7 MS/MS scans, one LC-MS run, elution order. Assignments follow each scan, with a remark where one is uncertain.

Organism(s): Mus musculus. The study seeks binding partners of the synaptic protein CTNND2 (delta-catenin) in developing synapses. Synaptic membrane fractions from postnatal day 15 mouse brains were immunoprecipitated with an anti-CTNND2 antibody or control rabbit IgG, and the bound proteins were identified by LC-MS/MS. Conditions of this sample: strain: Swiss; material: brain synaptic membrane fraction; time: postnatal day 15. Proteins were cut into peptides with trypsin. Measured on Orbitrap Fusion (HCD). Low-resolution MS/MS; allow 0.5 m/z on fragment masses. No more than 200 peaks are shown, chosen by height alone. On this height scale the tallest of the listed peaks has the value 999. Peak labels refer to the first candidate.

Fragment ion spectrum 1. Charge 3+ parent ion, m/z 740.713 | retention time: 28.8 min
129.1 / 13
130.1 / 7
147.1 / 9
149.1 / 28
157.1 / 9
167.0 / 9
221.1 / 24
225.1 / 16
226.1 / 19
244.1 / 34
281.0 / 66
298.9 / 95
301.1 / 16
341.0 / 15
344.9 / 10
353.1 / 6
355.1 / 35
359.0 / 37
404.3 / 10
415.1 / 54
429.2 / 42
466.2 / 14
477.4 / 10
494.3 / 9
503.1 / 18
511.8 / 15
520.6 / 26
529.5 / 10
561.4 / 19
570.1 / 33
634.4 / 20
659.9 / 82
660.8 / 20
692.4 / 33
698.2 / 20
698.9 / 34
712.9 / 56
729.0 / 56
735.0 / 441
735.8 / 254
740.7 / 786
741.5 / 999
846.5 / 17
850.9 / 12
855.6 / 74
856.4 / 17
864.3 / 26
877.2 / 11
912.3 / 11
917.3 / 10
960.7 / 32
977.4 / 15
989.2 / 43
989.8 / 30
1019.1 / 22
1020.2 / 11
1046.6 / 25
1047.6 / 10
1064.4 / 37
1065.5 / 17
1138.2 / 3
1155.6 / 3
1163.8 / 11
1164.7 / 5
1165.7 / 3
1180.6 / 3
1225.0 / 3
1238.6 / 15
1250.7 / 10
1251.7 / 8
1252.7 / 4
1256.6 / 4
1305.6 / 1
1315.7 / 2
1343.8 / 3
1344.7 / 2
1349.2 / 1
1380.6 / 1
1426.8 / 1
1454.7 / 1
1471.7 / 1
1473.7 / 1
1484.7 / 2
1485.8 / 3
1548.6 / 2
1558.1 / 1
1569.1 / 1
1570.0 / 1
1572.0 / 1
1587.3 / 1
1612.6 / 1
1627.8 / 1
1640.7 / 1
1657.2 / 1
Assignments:
- y1 +K, 147.1
- y3 +TR, 404.3
- y5 +TE, 634.4
- y7 +N[Deamidated]D, 864.3
- y8 +L, 977.4
- y9 +S, 1064.4
- y11 +SV, 1250.7
- y13 +PH, 1484.7
- y15(2+) +PK, 855.6
- y17(2+) +PL, 960.7
- y18(2+) +G, 989.2
- y18(3+), 659.9
- y19(3+) +D, 698.2
- b2 +QD, 244.1
- b3 +G, 301.1
- b12(3+), 415.1
- b14 +LN[Deamidated], 1471.7
- y1-H2O, 129.1
- b2-H2O, 226.1
- parent-H2O(3+), 735.0
- y9 M+1, 1065.5
- y11 M+1, 1251.7
- y13 M+1, 1485.8
Proposed peptide: QDGPLPKPHSVSLN[Deamidated]DTETRK (confidence 0.90)

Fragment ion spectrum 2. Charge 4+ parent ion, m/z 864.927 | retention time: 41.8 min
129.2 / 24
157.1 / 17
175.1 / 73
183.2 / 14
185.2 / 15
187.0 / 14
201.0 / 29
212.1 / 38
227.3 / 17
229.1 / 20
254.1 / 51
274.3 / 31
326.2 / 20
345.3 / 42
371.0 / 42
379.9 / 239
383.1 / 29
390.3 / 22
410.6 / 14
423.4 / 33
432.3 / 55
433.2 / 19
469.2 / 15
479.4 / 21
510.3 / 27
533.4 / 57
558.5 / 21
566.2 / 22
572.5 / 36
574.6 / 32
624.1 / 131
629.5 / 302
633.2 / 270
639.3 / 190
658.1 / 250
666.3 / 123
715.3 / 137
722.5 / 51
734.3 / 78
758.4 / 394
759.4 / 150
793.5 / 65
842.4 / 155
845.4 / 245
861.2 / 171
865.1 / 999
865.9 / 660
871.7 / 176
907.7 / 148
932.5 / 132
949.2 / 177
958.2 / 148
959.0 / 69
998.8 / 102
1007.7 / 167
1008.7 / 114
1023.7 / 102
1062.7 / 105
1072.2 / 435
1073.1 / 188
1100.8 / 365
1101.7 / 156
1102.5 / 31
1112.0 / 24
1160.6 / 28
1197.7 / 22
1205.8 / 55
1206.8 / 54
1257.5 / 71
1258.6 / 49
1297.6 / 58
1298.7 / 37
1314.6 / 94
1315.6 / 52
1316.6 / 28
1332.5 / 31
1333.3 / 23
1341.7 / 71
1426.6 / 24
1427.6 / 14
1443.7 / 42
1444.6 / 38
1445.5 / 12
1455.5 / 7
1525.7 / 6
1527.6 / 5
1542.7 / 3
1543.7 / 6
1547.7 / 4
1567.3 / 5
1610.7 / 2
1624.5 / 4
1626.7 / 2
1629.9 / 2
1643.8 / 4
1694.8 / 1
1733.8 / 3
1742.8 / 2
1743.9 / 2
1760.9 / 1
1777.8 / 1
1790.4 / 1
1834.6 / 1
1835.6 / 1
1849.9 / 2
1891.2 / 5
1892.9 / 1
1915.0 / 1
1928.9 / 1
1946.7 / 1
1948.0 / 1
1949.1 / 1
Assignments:
- y1 +R, 175.1
- y2 +V, 274.3
- y3 +A, 345.3
- y4 +S, 432.3
- y5 +T, 533.4
- y7 +PQ, 758.4
- y7(2+), 379.9
- y8 +S, 845.4
- y8(2+), 423.4
- y11 +NNS, 1160.6
- y12 +P, 1257.5
- y12(2+), 629.5
- y13 +G, 1314.6
- y13(2+), 658.1
- y14 +E, 1443.7
- y14(2+), 722.5
- y16 +TV, 1643.8
- y17 +V, 1742.8
- b2 +RP, 254.1
- b9(2+), 510.3
- b11(2+) +KV, 624.1
- b14(2+) +PEI, 793.5
- b16(2+) +EV, 907.7
- b17 +T, 1915.0
- b17(2+), 958.2
- b18(2+) +V, 1007.7
- b19(2+) +E, 1072.2
- b19(3+), 715.3
- b20(2+) +G, 1100.8
- b20(3+), 734.3
- b22(2+) +PN, 1205.8
- y1-H2O, 157.1
- y14-NH3, 1426.6
- b4-H3PO4, 479.4
- b17-H2O(2+), 949.2
- b18-H2O(2+), 998.8
- a1, 129.2
- b6-H3PO4 or b17-H2O(3+), 633.2
- b17(3+) or b18-H3PO4(3+), 639.3
- y24(3+) or b23(3+), 842.4
- b24(3+) or y17(2+), 871.7
- y9 or b8, 932.5
- y4 M+1, 433.2
- y7 M+1, 759.4
- y12 M+1, 1258.6
- y13 M+1, 1315.6
- y14-NH3 M+1, 1427.6
- y14 M+1, 1444.6
- y17 M+1, 1743.9
Proposed peptide: RPRS[Phospho]PGSNSKVPEIEVTVEGPNNSSPQTSAVR (confidence 0.60); alternatively RPRSPGSNS[Phospho]KVPEIEVTVEGPNNSSPQTSAVR (confidence 0.20); alternatively RPRSPGS[Phospho]NSKVPEIEVTVEGPNNSSPQTSAVR (confidence 0.15)
Positional isomers that this scan does not fully resolve.

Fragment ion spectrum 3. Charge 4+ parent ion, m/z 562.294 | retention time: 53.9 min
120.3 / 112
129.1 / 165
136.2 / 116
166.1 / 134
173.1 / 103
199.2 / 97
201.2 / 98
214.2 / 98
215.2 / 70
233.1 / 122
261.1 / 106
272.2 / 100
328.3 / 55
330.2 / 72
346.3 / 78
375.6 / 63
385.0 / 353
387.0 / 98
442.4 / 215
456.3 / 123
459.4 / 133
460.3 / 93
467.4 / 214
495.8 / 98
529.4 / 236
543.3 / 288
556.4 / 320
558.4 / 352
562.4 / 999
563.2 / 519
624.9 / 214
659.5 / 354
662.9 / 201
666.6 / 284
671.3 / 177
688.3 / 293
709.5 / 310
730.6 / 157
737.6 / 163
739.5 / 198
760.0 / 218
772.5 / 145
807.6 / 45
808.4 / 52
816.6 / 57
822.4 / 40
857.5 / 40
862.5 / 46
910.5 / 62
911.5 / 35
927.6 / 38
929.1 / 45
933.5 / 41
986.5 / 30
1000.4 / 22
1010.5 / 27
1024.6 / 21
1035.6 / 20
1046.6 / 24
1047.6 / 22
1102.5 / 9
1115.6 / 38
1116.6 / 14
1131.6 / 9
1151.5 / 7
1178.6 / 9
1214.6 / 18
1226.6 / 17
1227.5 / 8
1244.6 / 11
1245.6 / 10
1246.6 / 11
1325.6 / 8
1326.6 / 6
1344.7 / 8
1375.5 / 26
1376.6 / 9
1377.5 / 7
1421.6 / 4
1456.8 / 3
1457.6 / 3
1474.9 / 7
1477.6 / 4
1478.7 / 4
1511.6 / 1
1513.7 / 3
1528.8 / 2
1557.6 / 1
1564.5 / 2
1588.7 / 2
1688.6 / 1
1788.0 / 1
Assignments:
- y2 +PR, 272.2
- y4 +AL, 456.3
- y5 +S, 543.3
- y7 +GA, 671.3
- b7, 933.5
- b7(2+), 467.4
- b8 +I, 1046.6
- b10(2+) +MA, 624.9
- b12 +TQ, 1477.6
- b12(2+), 739.5
- b14(2+) +PG, 816.6
- b11-H2O(2+), 666.6
- b12-H2O(2+), 730.6
- y8(2+) or y3, 385.0
- F immonium, 120.3
- Y immonium, 136.2
- b12 M+1, 1478.7
Proposed peptide: FRESIYHIMATQPGASALPR with an M+1 precursor (confidence 0.98)

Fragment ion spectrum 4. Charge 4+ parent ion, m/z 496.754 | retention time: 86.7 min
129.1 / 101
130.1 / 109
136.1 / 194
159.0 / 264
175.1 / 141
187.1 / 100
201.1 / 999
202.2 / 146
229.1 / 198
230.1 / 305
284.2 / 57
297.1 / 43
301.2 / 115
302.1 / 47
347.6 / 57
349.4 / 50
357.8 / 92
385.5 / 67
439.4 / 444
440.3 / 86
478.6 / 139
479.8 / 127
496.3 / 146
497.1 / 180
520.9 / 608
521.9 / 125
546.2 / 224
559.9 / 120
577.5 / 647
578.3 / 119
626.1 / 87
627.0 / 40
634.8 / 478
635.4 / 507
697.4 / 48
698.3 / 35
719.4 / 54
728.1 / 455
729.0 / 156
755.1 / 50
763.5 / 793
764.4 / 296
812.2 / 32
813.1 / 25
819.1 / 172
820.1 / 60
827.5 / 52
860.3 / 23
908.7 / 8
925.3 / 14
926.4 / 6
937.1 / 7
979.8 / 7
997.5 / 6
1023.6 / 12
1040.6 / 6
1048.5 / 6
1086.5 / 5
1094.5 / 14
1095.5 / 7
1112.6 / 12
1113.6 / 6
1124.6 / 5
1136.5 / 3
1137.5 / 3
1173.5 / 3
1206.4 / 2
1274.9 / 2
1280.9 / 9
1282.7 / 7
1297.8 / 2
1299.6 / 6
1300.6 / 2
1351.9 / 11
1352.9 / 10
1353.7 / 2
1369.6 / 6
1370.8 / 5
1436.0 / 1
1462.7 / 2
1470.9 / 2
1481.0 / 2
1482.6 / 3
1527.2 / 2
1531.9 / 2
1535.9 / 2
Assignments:
- y1 +R, 175.1
- y5(2+), 357.8
- y6(2+) +Y, 439.4
- y7(2+) +Y, 520.9
- y7(3+), 347.6
- y8(3+) +L, 385.5
- y9(2+) +D, 634.8
- y10(2+) +W, 728.1
- y11(2+) +A, 763.5
- b2 +DL, 229.1
- a2, 201.1
- y4 or y8(2+), 577.5
- y9-H2O(2+) or b10-H2O(2+), 626.1
- Y immonium, 136.1
- W immonium, 159.0
Proposed peptide: DLTQAWDLYYHVFRR with an M+1 precursor (confidence 0.99)

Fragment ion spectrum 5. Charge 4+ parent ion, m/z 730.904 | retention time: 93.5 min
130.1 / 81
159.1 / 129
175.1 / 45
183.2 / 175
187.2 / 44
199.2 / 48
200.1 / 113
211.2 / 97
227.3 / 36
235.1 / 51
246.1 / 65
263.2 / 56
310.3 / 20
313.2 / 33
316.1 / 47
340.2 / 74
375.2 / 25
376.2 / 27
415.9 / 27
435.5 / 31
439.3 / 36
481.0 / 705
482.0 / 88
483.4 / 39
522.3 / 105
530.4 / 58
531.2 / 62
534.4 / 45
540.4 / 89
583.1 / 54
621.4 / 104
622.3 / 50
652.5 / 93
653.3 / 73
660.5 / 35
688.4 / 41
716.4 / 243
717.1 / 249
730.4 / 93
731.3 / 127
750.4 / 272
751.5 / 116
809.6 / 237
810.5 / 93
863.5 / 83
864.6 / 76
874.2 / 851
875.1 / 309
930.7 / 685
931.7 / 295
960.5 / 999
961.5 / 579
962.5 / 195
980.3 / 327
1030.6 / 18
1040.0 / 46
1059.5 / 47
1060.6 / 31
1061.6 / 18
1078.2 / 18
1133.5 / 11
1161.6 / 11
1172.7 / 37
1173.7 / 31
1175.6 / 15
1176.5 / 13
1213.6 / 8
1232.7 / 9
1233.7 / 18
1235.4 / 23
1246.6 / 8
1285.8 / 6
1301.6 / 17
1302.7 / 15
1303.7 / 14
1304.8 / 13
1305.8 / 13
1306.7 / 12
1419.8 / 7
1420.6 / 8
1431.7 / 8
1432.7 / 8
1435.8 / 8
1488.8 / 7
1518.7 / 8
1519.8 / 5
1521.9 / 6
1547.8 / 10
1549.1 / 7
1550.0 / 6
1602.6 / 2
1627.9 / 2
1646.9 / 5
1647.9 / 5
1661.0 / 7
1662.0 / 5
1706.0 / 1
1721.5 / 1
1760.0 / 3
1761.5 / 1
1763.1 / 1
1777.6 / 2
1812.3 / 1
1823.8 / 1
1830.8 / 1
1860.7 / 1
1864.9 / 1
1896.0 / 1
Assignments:
- y1 +R, 175.1
- y2 +A, 246.1
- y3 +E, 375.2
- y4 +F, 522.3
- y5 +V, 621.4
- y6 +E, 750.4
- y7 +I, 863.5
- y8 +P, 960.5
- y8(2+), 481.0
- y9 +V, 1059.5
- y9(2+), 530.4
- y10 +L, 1172.7
- b2 +AQ, 200.1
- b3 +L, 313.2
- b9(2+), 483.4
- b12(2+) +PLQ, 652.5
- b13(2+) +Q, 716.4
- b14(2+) +W, 809.6
- b14(3+), 540.4
- b15(2+) +E, 874.2
- b16(2+) +L, 930.7
- b17(2+) +V, 980.3
- b2-NH3, 183.2
- W immonium, 159.1
- y5 M+1, 622.3
- y6 M+1, 751.5
- y8 M+1, 961.5
- y9 M+1, 1060.6
- y10 M+1, 1173.7
Proposed peptide: AQLKGVRPDPLQQWELVPIEVFEAR with an M+2 precursor (confidence 0.99)

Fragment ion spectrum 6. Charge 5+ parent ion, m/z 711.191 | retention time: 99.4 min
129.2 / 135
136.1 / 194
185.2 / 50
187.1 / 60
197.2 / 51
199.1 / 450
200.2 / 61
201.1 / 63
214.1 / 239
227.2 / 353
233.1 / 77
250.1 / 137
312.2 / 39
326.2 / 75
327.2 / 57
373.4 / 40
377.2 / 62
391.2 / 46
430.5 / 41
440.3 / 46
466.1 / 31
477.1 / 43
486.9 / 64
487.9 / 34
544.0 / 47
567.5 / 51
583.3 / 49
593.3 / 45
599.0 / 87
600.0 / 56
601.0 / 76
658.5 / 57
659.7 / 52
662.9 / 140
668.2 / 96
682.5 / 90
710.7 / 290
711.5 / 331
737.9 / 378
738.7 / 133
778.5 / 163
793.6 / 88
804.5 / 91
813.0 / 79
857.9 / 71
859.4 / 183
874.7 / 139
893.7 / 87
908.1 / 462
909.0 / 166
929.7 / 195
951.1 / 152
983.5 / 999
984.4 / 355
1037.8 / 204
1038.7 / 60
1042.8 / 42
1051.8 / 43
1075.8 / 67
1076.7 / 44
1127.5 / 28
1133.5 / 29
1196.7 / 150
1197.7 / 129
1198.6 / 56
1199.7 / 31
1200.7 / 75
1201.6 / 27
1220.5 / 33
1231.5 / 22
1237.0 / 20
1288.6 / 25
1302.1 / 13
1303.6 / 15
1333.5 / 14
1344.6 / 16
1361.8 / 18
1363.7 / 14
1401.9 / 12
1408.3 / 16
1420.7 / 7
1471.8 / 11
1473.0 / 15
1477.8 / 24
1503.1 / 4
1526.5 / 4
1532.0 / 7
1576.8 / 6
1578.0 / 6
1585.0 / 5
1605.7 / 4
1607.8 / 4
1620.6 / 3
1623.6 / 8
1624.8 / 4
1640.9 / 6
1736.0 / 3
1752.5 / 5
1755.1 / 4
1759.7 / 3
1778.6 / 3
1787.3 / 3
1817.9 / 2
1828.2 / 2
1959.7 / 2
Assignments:
- y3 +ILK, 373.4
- y3(2+), 187.1
- y5(2+) +LH, 312.2
- y7(2+) +AS, 391.2
- y11, 1196.7
- y11(2+), 599.0
- y12(2+) +K, 662.9
- y15(2+) +YLF, 874.7
- y21(2+), 1231.5
- y23(3+) +PY, 908.1
- y24(3+) +E, 951.1
- y26(3+) +YP, 1037.8
- y27(3+) +N, 1075.8
- b2 +LL, 227.2
- b3 +V, 326.2
- b4 +N, 440.3
- y1-H2O, 129.2
- b6-H2O, 682.5
- a2, 199.1
- b16(2+) or y25(3+), 983.5
- Y immonium, 136.1
- y11 M+1, 1197.7
Proposed peptide: LLVNYPEPYRSEILDYLFKPNFGASLHILK with an M+2 precursor (confidence 0.98)

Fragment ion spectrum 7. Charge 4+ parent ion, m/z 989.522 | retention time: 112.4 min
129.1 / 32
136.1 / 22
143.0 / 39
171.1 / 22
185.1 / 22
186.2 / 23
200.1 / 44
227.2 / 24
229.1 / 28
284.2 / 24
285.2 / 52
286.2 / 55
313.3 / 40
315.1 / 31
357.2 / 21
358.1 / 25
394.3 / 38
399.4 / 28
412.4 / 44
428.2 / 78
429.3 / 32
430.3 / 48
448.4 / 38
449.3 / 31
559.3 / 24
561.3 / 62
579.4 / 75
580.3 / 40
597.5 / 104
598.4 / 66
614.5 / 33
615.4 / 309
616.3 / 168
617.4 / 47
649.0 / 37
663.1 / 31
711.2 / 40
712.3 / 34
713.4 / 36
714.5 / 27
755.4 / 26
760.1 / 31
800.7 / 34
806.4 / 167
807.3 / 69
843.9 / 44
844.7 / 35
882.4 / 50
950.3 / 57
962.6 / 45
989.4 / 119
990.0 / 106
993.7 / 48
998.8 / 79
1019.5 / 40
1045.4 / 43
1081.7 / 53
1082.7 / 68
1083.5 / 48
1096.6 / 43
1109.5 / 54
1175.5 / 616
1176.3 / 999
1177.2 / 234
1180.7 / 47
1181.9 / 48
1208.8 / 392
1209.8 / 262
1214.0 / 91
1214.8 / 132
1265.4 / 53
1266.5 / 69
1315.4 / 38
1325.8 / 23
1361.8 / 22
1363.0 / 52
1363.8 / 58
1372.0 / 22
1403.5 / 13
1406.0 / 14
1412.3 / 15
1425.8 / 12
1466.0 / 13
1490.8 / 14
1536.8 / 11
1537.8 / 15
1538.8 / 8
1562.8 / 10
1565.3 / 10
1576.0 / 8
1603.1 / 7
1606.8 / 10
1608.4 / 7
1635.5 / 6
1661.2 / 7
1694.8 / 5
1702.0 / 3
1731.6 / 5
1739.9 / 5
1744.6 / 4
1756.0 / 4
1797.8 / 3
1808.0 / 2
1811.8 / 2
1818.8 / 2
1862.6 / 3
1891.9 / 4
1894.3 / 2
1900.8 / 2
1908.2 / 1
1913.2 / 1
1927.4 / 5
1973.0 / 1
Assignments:
- y18(2+), 993.7
- y22(2+), 1208.8
- y22(3+), 806.4
- y23(2+) +L, 1265.4
- y33(3+), 1175.5
- y34(3+) +D, 1214.0
- b2 +AA, 143.0
- b5 +GLD, 428.2
- b8 +PGE, 711.2
- y1-H2O, 129.1
- b13-H2O(2+), 597.5
- a4, 285.2
Proposed peptide: AAGLDPGEGEEGKIVLPEGFSPIQALEELEKVGNFLAK with an M+3 precursor (confidence 0.90)